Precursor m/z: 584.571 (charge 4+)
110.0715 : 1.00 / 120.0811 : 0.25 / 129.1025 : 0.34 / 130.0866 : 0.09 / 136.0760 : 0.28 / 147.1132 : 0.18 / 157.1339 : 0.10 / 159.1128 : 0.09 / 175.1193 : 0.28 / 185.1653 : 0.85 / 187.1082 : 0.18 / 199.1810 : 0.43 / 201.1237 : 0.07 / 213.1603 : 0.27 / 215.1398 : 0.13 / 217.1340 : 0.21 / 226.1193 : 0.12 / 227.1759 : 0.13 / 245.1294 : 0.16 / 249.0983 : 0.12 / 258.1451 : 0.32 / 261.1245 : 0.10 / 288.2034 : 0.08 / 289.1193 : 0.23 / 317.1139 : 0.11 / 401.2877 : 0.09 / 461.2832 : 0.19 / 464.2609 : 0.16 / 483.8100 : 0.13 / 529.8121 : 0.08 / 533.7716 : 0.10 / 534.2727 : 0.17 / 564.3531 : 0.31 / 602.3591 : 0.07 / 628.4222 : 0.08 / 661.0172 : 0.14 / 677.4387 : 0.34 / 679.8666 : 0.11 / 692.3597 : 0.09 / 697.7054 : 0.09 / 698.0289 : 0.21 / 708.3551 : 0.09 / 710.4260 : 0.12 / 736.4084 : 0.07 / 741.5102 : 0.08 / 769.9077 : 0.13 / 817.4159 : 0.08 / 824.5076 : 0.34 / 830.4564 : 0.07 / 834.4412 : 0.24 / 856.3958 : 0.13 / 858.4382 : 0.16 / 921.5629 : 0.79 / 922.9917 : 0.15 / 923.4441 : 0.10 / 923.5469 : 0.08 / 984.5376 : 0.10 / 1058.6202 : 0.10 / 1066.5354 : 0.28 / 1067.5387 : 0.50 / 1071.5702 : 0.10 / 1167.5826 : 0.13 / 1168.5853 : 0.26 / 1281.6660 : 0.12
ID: ILQHKDELNADHPFIYIIR [99%]
Mods: none
Elemental formula: C108H167N29O29
Bonds covered: 13 of 18
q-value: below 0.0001
Observed mass: 2334.255 Da
Order taken from the database: H4-K5, D6-E7, N9-D11
Peak assignments: 110.0715 immonium H, 120.0811 immonium F, 136.0760 immonium Y, 175.1193 y1, 199.1810 a2, 217.1340 PF-CO internal, 227.1759 b2, 245.1294 PF internal, 288.2034 y2, 401.2877 y3, 461.2832 y7^2+, 529.8121 y8^2+, 564.3531 y4, 661.0172 y16^3+, 677.4387 y5, 679.8666 y11^2+, 736.4084 y12^2+, 824.5076 y6, 858.4382 y14^2+, 921.5629 y7, 1058.6202 y8

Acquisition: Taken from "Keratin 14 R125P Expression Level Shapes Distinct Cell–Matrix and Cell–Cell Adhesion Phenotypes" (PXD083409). The sample under study is from Homo sapiens. Conditions of this sample: material: integrin adhesion complexes from keratinocytes; time: 72 h culture; extract: DTBP-crosslinked integrin adhesion complex isolation, in-gel trypsin digestion. Peptides were generated by digestion with trypsin. Spectra were acquired on Q Exactive HF.